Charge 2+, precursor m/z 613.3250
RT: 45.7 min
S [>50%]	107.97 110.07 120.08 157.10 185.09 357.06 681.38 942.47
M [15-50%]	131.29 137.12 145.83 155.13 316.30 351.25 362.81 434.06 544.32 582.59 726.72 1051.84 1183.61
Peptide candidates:
  SPVFNHSLYR[Label:13C(6)] | low, 60%
  something unlisted | low, 40%
Neutral mass: 1224.635 Da
Labelled peaks: 110.07 imm. H | 120.08 imm. F | 157.10 a2 | 185.09 b2 | 544.32 y4 | 681.38 y5 | 942.47 y7

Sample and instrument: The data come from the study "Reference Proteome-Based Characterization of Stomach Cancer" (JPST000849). The origin of the sample is Homo sapiens. Gastric cancer cell lysates mixed with a heavy SILAC-labelled reference proteome, digested, peptides fractionated, and fractions analysed by LC-MS/MS on a Q Exactive. Experimental condition: strain: SNU-1; material: cells; health: stomach cancer; fraction: fraction 7. Protein digestion was performed with trypsin. The fragmentation method was HCD, and the measurements were made on Q Exactive.